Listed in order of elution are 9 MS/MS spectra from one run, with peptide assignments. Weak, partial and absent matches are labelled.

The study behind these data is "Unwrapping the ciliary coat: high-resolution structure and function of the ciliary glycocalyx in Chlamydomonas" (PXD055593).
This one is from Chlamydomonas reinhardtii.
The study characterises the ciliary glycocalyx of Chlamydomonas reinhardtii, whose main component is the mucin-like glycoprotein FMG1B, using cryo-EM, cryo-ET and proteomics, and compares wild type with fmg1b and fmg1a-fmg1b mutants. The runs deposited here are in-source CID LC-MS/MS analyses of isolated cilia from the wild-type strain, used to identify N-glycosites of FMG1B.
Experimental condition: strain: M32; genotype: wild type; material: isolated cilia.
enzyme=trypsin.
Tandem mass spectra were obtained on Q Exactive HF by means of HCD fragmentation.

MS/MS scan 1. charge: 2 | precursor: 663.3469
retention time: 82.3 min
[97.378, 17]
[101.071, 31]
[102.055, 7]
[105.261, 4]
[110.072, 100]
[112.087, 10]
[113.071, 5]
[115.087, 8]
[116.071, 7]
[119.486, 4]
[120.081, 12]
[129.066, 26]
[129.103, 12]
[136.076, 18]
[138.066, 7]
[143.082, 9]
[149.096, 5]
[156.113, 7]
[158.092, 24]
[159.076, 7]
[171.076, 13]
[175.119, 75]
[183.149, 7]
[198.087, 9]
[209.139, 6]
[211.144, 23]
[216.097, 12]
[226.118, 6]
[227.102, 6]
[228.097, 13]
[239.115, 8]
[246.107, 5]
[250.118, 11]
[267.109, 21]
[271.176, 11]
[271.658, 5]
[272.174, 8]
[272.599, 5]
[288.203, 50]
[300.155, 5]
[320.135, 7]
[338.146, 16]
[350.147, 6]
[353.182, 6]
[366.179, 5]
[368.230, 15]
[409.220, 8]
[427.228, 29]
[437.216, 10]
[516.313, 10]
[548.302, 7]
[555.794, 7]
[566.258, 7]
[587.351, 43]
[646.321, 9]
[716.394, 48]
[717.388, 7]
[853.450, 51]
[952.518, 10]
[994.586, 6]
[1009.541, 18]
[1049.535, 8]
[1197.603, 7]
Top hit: GASTGVHEAVELR
Posterior probability: 0.99
Alternatives: none in contention
Calculated mass: 1324.6735 Da; Matched intensity: 70%; Backbone bonds with an ion: 10 of 12; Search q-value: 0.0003
Identified fragments: 110.072 is imm H; 175.119 is y1+; 853.450 is y7+; 288.203 is y2+; 716.394 is y6+; 587.351 is y5+; 101.071 is a2+; 427.228 is y7++; 129.066 is b2+; 158.092 is y1-NH3+; 267.109 is int HE; 1009.541 is y9+; 338.146 is int HEA; 228.097 is int STG-H2O; 216.097 is b3+; 271.176 is y2-NH3+; 516.313 is y4+; 112.087 is imm R-NH3; 437.216 is int VHEA; 952.518 is y8+; 198.087 is b3-H2O+; 239.115 is int HE-CO; 159.076 is int AS; 320.135 is int HEA-H2O; 102.055 is imm E; 555.794 is y10++; 300.155 is int EAV; 246.107 is int STG; 366.179 is int VHE

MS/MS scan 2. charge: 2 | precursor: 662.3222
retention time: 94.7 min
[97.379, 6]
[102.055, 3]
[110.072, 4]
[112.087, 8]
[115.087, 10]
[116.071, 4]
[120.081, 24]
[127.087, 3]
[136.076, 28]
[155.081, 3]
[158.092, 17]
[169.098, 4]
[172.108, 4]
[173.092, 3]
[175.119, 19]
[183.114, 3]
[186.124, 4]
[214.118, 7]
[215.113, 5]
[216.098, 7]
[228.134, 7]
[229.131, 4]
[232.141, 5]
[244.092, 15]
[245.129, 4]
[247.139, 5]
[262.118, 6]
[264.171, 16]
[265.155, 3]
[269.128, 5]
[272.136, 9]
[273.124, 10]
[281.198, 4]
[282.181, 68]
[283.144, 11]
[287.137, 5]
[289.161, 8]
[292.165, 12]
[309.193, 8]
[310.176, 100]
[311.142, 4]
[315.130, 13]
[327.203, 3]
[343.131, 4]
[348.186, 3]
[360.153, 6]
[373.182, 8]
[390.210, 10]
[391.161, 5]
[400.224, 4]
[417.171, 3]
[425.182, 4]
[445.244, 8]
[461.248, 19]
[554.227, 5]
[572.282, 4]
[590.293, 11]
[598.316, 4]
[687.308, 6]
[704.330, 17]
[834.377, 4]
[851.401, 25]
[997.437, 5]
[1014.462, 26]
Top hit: IN(-17.03)VYFNEATGGR
Posterior probability: 0.45
Alternatives: none in contention
Identified fragments: 310.176 is b3+; 282.181 is a3+; 136.076 is imm Y; 1014.462 is y9+; 851.401 is y8+; 120.081 is imm F; 461.248 is y5+; 175.119 is y1+; 158.092 is y1-NH3+; 704.330 is y7+; 244.092 is int NE; 315.130 is int NEA; 292.165 is b3-H2O+; 590.293 is y6+; 390.210 is y4+; 272.136 is y3-NH3+; 112.087 is imm R-NH3; 373.182 is y4-NH3+; 289.161 is y3+; 216.098 is int TGG; 687.308 is y7-NH3+; 262.118 is int FN; 360.153 is int N(-17.03)VY; 391.161 is int FNE; 232.141 is y2+; 215.113 is y2-NH3+; 997.437 is y9-NH3+; 287.137 is y6-NH3++; 554.227 is int YFNE; 572.282 is y6-H2O+; 425.182 is int YFN; 834.377 is y8-NH3+; 102.055 is imm E; 183.114 is a2+; 173.092 is int AT; 155.081 is int AT-H2O

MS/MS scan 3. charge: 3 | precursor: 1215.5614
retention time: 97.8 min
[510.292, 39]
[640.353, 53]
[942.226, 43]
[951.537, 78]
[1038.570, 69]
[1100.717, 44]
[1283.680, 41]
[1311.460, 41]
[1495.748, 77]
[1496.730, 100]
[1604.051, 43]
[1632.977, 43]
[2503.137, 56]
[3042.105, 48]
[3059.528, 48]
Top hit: AYNAGPPYNNTGGAAGGGGGGGDVDPDSASSPLTGGTLHR at M+2
Posterior probability: 0.45
Alternatives: none in contention
Identified fragments: 951.537 is y9+; 1495.748 is y15+; 1038.570 is y10+; 640.353 is y6+; 1283.680 is y13+

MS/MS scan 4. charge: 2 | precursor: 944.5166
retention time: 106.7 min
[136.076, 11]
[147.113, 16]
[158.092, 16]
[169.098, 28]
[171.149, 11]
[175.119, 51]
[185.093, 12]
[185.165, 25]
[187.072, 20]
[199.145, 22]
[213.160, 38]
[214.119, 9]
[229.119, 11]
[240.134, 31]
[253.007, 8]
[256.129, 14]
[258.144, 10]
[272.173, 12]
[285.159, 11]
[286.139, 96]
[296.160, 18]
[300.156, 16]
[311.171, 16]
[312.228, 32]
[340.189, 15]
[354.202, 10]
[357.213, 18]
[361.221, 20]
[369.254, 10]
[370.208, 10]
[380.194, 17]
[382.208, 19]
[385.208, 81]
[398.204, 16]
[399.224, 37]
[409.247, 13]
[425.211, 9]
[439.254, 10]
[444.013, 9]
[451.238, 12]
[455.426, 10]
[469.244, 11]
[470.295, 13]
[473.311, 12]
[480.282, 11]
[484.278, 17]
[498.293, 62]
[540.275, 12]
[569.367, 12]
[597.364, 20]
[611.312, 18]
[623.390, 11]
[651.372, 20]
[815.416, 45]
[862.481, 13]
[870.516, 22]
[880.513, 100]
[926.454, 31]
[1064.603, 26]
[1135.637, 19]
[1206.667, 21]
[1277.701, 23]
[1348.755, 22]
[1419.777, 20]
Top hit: AASPAAAAAAAGHGAVVQLQR
Posterior probability: 0.90
Alternatives: none in contention
Calculated mass: 1887.0075 Da; Matched intensity: 29%; Backbone bonds with an ion: 9 of 20; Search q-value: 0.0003
Identified fragments: 175.119 is y1+; 240.134 is int PAA; 1064.603 is y10+; 1277.701 is y13+; 870.516 is y8+; 1348.755 is y14+; 1206.667 is y12+; 1419.777 is y15+; 1135.637 is y11+; 382.208 is int PAAAA; 611.312 is b8+; 380.194 is b5-H2O+; 311.171 is int PAAA; 158.092 is y1-NH3+; 398.204 is b5+; 256.129 is int ASP; 451.238 is b6-H2O+; 540.275 is b7+; 469.244 is b6+; 370.208 is a5+; 214.119 is int AAA

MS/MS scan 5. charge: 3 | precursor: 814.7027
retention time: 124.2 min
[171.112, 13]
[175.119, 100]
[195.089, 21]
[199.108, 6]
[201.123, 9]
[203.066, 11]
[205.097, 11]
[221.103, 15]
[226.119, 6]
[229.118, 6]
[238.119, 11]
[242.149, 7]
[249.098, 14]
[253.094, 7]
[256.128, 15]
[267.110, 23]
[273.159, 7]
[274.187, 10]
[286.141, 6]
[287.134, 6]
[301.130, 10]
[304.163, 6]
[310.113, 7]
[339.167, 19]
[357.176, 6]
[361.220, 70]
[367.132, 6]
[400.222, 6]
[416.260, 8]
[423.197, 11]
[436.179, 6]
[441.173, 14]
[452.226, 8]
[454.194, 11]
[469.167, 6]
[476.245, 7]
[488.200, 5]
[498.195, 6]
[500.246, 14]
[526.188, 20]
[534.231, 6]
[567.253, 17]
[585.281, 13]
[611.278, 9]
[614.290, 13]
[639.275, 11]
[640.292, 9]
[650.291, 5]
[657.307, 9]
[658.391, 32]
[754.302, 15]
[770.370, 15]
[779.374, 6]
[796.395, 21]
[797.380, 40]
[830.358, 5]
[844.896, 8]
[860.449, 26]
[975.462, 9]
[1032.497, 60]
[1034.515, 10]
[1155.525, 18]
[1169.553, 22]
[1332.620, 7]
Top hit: SDEHGIDPTGTYHGDSDLQLER
Posterior probability: 0.99
Alternatives: none in contention
Calculated mass: 2441.0731 Da; Matched intensity: 48%; Backbone bonds with an ion: 14 of 21; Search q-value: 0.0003
Identified fragments: 175.119 is y1+; 1032.497 is y9+; 658.391 is y5+; 860.449 is y7+; 1169.553 is y10+; 526.188 is b5+; 754.302 is b7+; 256.128 is int PTG; 441.173 is a4+; 585.281 is y10++; 423.197 is int HGID; 639.275 is b6+; 203.066 is b2+; 238.119 is int PTG-H2O; 611.278 is a6+; 975.462 is y8+; 844.896 is y15++; 310.113 is int HGD; 1332.620 is y11+; 273.159 is y4++; 357.176 is int DLQ; 287.134 is y2-NH3+; 400.222 is y3-NH3+; 469.167 is b4+; 286.141 is int GID; 304.163 is y2+; 498.195 is a5+

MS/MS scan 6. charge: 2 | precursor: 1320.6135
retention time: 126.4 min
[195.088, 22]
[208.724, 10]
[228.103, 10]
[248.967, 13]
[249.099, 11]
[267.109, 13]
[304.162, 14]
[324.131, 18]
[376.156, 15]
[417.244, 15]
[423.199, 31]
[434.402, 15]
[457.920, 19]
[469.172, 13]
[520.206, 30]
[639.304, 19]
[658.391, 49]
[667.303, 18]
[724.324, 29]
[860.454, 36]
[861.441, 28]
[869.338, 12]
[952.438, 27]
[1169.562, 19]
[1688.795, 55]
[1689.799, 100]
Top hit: VVSDEHGIDPTGTYHGDSDLQLER
Posterior probability: 0.90
Alternatives: none in contention
Calculated mass: 2639.2100 Da; Matched intensity: 71%; Backbone bonds with an ion: 8 of 23; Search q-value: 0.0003
Identified fragments: 1689.799 is y15+ isotope; 1688.795 is y15+; 658.391 is y5+; 860.454 is y7+; 423.199 is int HGID; 724.324 is b7+; 952.438 is b9+; 195.088 is int HG; 1169.562 is y10+; 324.131 is int EHG; 667.303 is b6+; 417.244 is y3+; 304.162 is y2+; 267.109 is int EH; 249.099 is int EH-H2O

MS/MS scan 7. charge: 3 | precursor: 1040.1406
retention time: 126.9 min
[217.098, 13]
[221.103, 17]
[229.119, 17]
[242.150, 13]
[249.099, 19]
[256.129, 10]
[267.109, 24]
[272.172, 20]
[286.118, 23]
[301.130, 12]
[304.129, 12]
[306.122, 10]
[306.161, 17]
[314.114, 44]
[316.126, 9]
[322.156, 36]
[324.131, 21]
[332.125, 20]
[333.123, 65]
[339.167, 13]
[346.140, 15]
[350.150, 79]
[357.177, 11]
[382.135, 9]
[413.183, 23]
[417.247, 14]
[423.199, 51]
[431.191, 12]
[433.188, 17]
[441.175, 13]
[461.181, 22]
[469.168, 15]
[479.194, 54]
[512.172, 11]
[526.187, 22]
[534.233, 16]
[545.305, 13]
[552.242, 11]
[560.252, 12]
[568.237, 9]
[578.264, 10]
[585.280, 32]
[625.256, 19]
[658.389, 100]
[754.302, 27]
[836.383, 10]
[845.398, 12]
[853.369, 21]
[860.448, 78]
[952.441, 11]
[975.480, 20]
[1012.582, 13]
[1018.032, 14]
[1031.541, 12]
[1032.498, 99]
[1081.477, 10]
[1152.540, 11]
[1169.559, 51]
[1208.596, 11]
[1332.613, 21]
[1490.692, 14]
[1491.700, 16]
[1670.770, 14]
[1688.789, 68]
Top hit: FW(+15.99)EVVSDEHGIDPTGTYHGDSDLQLER
Posterior probability: 0.75
Alternatives: none in contention
Identified fragments: 658.389 is y5+; 1032.498 is y9+; 350.150 is b2+; 860.448 is y7+; 1688.789 is y15+; 479.194 is b3+; 423.199 is int HGID; 1169.559 is y10+; 314.114 is int W(+15.99)E-H2O; 322.156 is a2+; 585.280 is y10++; 267.109 is int EH; 413.183 is int W(+15.99)EV-H2O; 461.181 is b3-H2O+; 1332.613 is y11+; 324.131 is int EHG; 332.125 is int W(+15.99)E; 975.480 is y8+; 249.099 is int EH-H2O; 229.119 is int EV; 1491.700 is y13+ isotope; 469.168 is int SDEH; 1490.692 is y13+; 417.247 is y3+; 1670.770 is y15-H2O+; 545.305 is y4+; 242.150 is int LQ; 560.252 is b4-H2O+; 431.191 is int W(+15.99)EV; 304.129 is int W(+15.99)E-CO; 301.130 is int YH; 1152.540 is y10-NH3+; 357.177 is int DLQ; 836.383 is y15-NH3++; 306.122 is int EHG-H2O; 256.129 is int PTG; 578.264 is b4+; 382.135 is int DEH

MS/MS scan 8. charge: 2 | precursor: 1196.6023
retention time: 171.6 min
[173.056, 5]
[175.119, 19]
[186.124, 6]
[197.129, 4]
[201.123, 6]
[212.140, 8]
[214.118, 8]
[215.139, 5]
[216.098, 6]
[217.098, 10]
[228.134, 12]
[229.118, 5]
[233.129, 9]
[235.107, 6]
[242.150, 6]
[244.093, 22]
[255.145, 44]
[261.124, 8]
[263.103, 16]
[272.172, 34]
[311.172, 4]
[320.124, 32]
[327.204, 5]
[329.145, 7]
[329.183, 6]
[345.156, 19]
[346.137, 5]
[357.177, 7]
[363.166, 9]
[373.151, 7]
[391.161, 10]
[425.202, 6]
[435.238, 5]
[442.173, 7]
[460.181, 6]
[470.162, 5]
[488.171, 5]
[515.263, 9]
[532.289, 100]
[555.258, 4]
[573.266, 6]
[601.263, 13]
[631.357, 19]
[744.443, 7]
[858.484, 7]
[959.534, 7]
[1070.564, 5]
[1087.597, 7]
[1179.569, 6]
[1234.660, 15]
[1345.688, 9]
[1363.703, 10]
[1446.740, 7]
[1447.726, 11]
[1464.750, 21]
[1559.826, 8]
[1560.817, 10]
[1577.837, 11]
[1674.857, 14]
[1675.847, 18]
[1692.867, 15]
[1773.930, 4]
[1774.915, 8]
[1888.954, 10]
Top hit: FDGALN(-17.03)VDITEFQTNLVPYPR
Posterior probability: 0.65
Alternatives: none in contention
Identified fragments: 532.289 is y4+; 255.145 is y2-NH3+; 272.172 is y2+; 320.124 is b3+; 244.093 is int DGA; 1464.750 is y12+; 631.357 is y5+; 175.119 is y1+; 1675.847 is y14-NH3+; 263.103 is b2+; 1234.660 is y10+; 1692.867 is y14+; 1674.857 is y14-H2O+; 601.263 is b6+; 228.134 is int NL; 1447.726 is y12-NH3+; 1577.837 is y13+; 1363.703 is y11+; 1560.817 is y13-NH3+; 1888.954 is y16+; 391.161 is b4+; 515.263 is y4-NH3+; 363.166 is a4+; 233.129 is int PY-CO; 1345.688 is y11-H2O+; 261.124 is int PY; 1774.915 is y15-NH3+; 1559.826 is y13-H2O+; 373.151 is b4-H2O+; 357.177 is int DGAL; 959.534 is y8+; 1087.597 is y9+; 744.443 is y6+; 1446.740 is y12-H2O+; 858.484 is y7+; 242.150 is int GAL; 425.202 is int LN(-17.03)VD; 235.107 is a2+; 216.098 is int TN; 573.266 is a6+; 201.123 is int DI-CO; 329.183 is int TNL; 1070.564 is y9-NH3+; 435.238 is y3+; 173.056 is int DG; 229.118 is int DI; 215.139 is int IT; 327.204 is int NLV; 1773.930 is y15-H2O+; 197.129 is int VP; 311.172 is int TNL-H2O

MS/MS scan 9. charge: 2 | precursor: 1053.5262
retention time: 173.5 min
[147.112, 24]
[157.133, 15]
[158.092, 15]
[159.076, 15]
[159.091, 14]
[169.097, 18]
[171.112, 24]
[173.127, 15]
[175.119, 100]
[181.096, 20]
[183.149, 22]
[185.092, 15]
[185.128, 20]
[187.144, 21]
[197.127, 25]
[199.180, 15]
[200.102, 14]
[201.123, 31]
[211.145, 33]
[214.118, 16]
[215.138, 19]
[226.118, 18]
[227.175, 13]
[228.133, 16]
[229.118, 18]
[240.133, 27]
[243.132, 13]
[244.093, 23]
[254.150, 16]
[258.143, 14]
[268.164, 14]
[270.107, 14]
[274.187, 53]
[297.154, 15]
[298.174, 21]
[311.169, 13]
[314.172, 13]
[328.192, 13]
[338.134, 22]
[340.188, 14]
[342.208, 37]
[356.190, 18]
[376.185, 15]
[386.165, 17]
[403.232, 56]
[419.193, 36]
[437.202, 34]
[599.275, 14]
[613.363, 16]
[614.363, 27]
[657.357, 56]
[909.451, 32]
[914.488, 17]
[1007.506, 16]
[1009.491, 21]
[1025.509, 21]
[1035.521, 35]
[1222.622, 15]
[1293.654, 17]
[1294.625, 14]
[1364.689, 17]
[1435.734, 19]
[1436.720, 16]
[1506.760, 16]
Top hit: DAGAAAAAAAAAVVDTWSGFVGR at M+1
Posterior probability: 0.85
Alternatives: none in contention
Calculated mass: 2104.0338 Da; Matched intensity: 25%; Backbone bonds with an ion: 9 of 22; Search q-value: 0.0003
Identified fragments: 175.119 is y1+; 909.451 is y8+; 244.093 is b3+; 1435.734 is y14+; 1364.689 is y13+; 1293.654 is y12+; 386.165 is b5+; 1506.760 is y15+; 214.118 is int AAA; 158.092 is y1-NH3+; 159.076 is a2+; 1222.622 is y11+; 599.275 is b8+; 159.091 is imm W; 200.102 is int AGA; 314.172 is int VVD